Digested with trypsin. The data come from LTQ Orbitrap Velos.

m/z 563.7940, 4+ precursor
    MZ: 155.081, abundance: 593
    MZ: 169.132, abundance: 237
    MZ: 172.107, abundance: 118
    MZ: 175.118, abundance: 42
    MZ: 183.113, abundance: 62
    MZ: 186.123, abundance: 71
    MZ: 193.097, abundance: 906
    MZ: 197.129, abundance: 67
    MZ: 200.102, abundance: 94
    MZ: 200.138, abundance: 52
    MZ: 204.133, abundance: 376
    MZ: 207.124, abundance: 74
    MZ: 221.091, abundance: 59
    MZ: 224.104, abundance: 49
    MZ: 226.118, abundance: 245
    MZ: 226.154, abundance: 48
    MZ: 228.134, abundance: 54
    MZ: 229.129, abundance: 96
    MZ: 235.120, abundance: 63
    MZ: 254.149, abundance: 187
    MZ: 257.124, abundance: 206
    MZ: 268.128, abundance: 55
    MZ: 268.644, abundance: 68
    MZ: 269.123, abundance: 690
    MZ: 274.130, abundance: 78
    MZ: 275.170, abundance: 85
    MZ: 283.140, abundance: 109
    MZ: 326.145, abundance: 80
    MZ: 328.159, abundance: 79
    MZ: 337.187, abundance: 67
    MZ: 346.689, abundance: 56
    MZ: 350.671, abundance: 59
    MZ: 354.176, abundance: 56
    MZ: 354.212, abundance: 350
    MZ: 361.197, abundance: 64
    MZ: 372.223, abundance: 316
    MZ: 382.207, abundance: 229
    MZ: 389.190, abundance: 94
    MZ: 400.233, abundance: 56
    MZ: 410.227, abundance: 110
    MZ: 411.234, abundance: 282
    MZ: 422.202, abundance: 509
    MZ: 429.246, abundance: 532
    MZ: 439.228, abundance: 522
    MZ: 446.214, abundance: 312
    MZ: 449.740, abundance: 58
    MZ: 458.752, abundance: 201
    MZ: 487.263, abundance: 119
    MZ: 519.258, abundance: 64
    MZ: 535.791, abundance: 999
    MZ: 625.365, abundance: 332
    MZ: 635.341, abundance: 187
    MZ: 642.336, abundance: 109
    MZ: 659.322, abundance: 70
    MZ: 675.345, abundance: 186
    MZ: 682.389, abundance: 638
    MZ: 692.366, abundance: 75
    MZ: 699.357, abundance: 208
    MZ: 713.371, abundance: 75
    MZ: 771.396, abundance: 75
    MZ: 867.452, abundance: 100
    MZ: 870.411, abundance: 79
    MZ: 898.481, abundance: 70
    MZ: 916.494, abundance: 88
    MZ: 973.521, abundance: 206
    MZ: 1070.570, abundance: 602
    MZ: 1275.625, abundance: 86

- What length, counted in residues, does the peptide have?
  Residues: 26.

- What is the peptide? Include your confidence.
  GYPGNIGPVGAAGAPGPHGPVGPAGK
Reliability: confident, 99%

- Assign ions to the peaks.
  155.081 internal PG; 169.132 internal PV-28; 186.123 y_2-18; 193.097 a_2; 197.129 internal PV; 200.102 internal GAA; 200.138 internal NI-28; 204.133 y_2; 207.124 internal PH-28; 221.091 b_2; 226.118 internal GAP; 228.134 internal NI; 235.120 internal PH; 254.149 internal GPV; 257.124 internal GAAG; 269.123 internal PGN; 275.170 y_3; 283.140 internal GAPG; 354.212 y_4-18; 372.223 y_4; 382.207 internal PGNI; 389.190 internal PGPH; 410.227 y_9^2+; 429.246 y_5; 439.228 internal PGNIG; 446.214 internal PGPHG; 458.752 y_10^2+; 487.263 y_11^2+; 535.791 y_12^2+; 625.365 y_7; 635.341 y_15^2+; 682.389 y_8; 916.494 y_10; 973.521 y_11; 1070.570 y_12

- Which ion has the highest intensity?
  The ion y_12^2+ accounts for m/z 535.791: the last 12 residues (PGPHGPVGPAGK), charge 2+.

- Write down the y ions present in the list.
  y2, y3, y4, y5, y7, y8, y9, y10, y11, y12 and y15.

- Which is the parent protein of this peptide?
  Collagen alpha-2(I) chain (COL1A2, P08123), residues 949 to 974.